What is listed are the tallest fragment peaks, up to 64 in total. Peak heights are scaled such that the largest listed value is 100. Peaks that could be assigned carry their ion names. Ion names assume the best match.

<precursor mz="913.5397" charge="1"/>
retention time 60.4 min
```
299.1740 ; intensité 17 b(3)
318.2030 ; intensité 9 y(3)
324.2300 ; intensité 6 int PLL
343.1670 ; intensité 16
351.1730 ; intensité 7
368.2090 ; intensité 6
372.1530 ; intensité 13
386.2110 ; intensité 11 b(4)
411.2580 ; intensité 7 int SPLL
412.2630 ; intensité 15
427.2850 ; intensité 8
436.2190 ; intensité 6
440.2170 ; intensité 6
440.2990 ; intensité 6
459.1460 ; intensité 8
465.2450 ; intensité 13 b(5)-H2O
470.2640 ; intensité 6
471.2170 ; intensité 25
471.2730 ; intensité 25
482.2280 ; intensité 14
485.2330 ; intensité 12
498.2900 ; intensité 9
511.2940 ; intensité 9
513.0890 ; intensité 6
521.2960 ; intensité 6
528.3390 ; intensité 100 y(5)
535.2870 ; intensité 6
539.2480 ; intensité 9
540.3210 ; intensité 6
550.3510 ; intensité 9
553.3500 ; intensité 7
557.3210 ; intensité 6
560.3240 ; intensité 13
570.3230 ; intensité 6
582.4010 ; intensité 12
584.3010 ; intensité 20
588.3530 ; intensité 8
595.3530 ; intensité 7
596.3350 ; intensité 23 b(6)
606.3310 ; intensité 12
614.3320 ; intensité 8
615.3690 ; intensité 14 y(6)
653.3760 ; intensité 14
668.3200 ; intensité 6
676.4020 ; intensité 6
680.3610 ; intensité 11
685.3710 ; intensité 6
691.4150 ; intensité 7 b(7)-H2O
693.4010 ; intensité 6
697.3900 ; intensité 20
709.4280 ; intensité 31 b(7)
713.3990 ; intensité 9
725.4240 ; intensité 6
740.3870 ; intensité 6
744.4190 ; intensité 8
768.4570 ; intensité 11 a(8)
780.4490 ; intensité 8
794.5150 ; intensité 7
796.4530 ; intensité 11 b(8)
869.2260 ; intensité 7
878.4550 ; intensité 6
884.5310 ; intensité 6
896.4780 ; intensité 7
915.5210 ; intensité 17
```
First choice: NLASPLLSV, probability 0.99
Modified residues: none; Molecular formula: C41H72N10O13; Calculated mass: 912.5280 Da; Explained intensity: 35%; Cleavages seen: 5 of 8; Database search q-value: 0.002; Protein: Propionyl-CoA carboxylase alpha chain, mitochondrial (PCCA, P05165); Position in protein: 597-605; Species: Homo sapiens; Precursor neutral mass: 912.532 Da

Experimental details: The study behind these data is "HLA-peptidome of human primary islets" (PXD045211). The sample was taken from Homo sapiens. The sample: material: pancreatic islets; clinical group: non-diabetic donor; treatment: none (untreated); extract: HLA class I-bound peptides (W6/32 immunoprecipitation). No protease digestion was performed before the peptides were measured. Tandem mass spectra were obtained on timsTOF SCP.